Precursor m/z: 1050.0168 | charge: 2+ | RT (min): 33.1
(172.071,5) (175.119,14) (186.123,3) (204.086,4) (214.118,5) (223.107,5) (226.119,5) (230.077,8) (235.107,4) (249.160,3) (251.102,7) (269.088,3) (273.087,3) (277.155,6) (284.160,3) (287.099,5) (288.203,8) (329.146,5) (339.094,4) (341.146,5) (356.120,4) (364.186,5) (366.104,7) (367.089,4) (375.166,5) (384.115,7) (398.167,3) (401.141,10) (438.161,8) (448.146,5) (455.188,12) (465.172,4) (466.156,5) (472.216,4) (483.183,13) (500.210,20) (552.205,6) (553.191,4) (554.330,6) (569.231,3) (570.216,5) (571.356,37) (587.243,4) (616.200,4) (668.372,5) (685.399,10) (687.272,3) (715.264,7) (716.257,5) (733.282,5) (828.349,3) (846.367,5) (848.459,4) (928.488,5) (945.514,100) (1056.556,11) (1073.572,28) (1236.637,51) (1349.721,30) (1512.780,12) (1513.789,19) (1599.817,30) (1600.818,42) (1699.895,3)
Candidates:
* GNDNVSYLYQPYNPSVLR | very high, 99%
PTMs: none; Elemental formula: C94H139N25O30; Error: +3.4 ppm; Precursor neutral mass: 2098.019 Da; Order not shown by the fragments: G1-N2, P14-V16
Fragment assignments: [(172.071, "b2"), (175.119, "y1"), (186.123, "internal NV-CO"), (214.118, "internal NV"), (223.107, "internal SY-CO"), (226.119, "internal QP"), (230.077, "internal ND"), (249.160, "internal YL-CO"), (251.102, "internal SY"), (269.088, "b3-H2O"), (277.155, "internal YL"), (284.160, "internal PSV"), (287.099, "b3"), (288.203, "y2"), (329.146, "internal DNV"), (364.186, "internal SYL"), (375.166, "internal PYN"), (384.115, "b4-NH3"), (401.141, "b4"), (472.216, "a5"), (483.183, "b5-NH3"), (500.210, "b5"), (554.330, "y5-NH3"), (569.231, "b6-H2O"), (570.216, "b6-NH3"), (571.356, "y5"), (587.243, "b6"), (668.372, "y6-NH3"), (685.399, "y6"), (733.282, "b7-NH3"), (846.367, "b8-NH3"), (848.459, "y7"), (928.488, "y8-NH3"), (945.514, "y8"), (1056.556, "y9-NH3"), (1073.572, "y9"), (1236.637, "y10"), (1349.721, "y11"), (1512.780, "y12"), (1513.789, "y12 iso1"), (1599.817, "y13"), (1600.818, "y13 iso1")]

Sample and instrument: Digested with trypsin. How were the spectra acquired? On Q Exactive, using HCD.